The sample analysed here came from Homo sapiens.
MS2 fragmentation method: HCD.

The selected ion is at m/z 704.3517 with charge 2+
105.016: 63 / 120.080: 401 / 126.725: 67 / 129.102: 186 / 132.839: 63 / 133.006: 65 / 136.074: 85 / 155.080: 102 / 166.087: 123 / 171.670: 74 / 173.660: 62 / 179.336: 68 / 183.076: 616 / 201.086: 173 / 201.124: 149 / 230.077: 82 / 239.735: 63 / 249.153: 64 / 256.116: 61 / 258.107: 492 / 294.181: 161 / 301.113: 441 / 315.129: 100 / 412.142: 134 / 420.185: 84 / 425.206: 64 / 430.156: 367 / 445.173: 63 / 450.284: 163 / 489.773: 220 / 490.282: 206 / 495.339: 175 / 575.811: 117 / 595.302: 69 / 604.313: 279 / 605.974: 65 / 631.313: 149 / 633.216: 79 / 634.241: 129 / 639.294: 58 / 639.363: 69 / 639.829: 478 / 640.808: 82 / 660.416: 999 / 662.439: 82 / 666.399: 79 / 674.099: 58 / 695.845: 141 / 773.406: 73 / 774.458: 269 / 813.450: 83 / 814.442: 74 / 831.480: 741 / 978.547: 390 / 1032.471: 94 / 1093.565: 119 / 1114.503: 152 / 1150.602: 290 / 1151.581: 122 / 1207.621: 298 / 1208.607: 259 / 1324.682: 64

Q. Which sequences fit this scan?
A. (+42.01)-SAGGDFGNPLRKF
Assignment confidence: 0.99

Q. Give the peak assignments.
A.
120.080: immonium F
166.087: y1
183.076: b2-H2O
201.086: b2
230.077: internal GGD
258.107: b3
294.181: y2
301.113: internal AGGD
315.129: b4
412.142: b5-H2O
430.156: b5
450.284: y3
489.773: y8^2+
495.339: internal PLRK
575.811: y10^2+
595.302: y11-H2O^2+
604.313: y11^2+
631.313: y12-NH3^2+
634.241: b7
639.829: y12^2+
660.416: y5
695.845: precursor-NH3^2+
774.458: y6
814.442: y7-NH3
831.480: y7
978.547: y8
1093.565: y9
1150.602: y10
1207.621: y11

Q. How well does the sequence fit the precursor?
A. The deviation from the calculated m/z of 704.3544 is -3.8 ppm.

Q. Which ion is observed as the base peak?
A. m/z 660.416 corresponds to y5, i.e. the last 5 residues (PLRKF), charge 1+.

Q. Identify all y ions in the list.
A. y1, y2, y3, y5, y6, y7, y8, y9, y10, y11 and y12.

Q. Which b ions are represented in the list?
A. b2, b3, b4, b5 and b7.